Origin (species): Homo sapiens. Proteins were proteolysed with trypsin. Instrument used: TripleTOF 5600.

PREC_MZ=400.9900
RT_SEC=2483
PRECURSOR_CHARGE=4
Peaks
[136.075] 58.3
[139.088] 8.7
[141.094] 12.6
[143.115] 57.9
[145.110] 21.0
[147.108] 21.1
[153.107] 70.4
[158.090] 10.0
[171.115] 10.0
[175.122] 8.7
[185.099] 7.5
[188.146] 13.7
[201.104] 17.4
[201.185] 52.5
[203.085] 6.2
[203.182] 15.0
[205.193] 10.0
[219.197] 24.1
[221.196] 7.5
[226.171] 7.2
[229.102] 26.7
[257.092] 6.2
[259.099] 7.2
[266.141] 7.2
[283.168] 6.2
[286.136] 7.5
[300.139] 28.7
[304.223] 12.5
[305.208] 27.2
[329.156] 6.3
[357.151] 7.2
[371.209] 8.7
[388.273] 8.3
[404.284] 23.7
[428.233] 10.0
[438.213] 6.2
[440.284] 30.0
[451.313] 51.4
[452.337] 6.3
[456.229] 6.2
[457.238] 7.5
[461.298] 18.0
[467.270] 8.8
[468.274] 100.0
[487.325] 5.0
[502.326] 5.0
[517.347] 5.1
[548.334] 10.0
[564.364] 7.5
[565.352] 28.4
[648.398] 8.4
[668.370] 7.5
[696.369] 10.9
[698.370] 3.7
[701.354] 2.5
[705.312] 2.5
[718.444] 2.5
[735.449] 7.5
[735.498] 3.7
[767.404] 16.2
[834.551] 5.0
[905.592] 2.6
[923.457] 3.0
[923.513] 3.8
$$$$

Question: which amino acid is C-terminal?
Lysine, symbol K.

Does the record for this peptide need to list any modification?
Yes, record an iTRAQ 8-plex tag on the N-terminus and an iTRAQ 8-plex tag on K9.

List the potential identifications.
(itraq8)-YPMAVGLNK(itraq8) [99%]

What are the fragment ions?
136.075	imm. Y
300.139	int PMA
440.284	a1
451.313	y1
456.229	int PMAVG
468.274	b1
548.334	y2-NH3
565.352	y2
668.370	a3
696.369	b3
718.444	y4-NH3
767.404	b4
834.551	y5
923.513	b6

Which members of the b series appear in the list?
b1, b3, b4 and b6.

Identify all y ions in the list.
y1, y2 and y5.

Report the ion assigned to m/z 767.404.
The peak at m/z 767.404 belongs to b4, i.e. the first 4 residues (YPMA), charge 1+.